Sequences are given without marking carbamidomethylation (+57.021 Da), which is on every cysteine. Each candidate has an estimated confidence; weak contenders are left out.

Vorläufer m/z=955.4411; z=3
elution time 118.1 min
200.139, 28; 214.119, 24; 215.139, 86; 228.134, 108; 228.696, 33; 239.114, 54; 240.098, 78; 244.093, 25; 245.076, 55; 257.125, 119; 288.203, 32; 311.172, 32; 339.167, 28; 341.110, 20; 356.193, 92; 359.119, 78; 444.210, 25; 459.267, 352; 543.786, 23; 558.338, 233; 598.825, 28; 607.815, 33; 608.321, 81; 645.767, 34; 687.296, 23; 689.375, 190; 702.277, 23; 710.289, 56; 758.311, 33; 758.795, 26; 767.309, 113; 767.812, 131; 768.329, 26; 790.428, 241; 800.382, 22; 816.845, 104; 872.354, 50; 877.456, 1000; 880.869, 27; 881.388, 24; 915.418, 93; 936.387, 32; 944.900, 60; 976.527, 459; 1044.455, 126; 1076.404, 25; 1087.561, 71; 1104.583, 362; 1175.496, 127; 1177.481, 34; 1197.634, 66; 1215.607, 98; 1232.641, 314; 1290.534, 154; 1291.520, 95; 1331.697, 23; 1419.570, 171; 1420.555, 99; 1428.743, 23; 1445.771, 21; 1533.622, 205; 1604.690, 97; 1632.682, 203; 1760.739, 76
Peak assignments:
- VQ-CO internal, 200.14
- NV internal, 214.12
- b2, 215.14
- VQ internal, 228.13
- EN internal, 244.09
- ED internal, 245.08
- QQ internal, 257.13
- y2, 288.20
- b3-H2O, 311.17
- DEN-H2O internal, 341.11
- VQQ internal, 356.19
- DEN internal, 359.12
- b4, 444.21
- y4, 459.27
- y10-H2O++, 543.79
- y5, 558.34
- y11-H2O++, 607.82
- b11++, 645.77
- y6, 689.38
- b12++, 710.29
- b13-H2O++, 758.31
- b13-NH3++, 758.80
- b13++, 767.31
- b13++ isotope, 767.81
- y7, 790.43
- b7, 800.38
- b14++, 816.85
- b15-NH3++, 872.35
- y8, 877.46
- b15++, 880.87
- b8, 915.42
- b16-NH3++, 936.39
- b16++, 944.90
- y9, 976.53
- b9, 1044.46
- y10-NH3, 1087.56
- y10, 1104.58
- b10, 1175.50
- y11-NH3, 1215.61
- y11, 1232.64
- b11, 1290.53
- y12, 1331.70
- b12, 1419.57
- y13-NH3, 1428.74
- b13, 1533.62
- a14, 1604.69
- b14, 1632.68
- b15, 1760.74
Top hit: ITNDAREDEMDENVQQVSTMVGNLR
P(correct): 99%
Runners-up: none found
Modifications: none | Formula: C114H190N36O46S2 | Monoisotopic mass: 2863.3076 Da | Error: -2.2 ppm | Intensity explained: 89% | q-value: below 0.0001 | From protein: Synaptosomal-associated protein (ric-4, A5PEW5) | Precursor neutral mass: 2863.301 Da | Order not fixed by the main ion series: I1-T2, N3-D4, A5-E7, G22-N23, L24-R25

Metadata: Sample: Caenorhabditis elegans. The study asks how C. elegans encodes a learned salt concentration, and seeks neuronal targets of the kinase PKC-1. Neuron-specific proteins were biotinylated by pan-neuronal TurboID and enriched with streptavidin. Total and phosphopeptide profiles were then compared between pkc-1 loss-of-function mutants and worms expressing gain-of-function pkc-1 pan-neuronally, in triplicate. Recorded for this sample: material: whole animals, neuronal proteins labelled by TurboID; genotype: pan-neuronal pkc-1(A160E) gain of function; pan-neuronal TurboID; time: young adult; extract: streptavidin-enriched proteins, total peptides. The digesting enzyme was trypsin. Acquired on Q Exactive HF with HCD.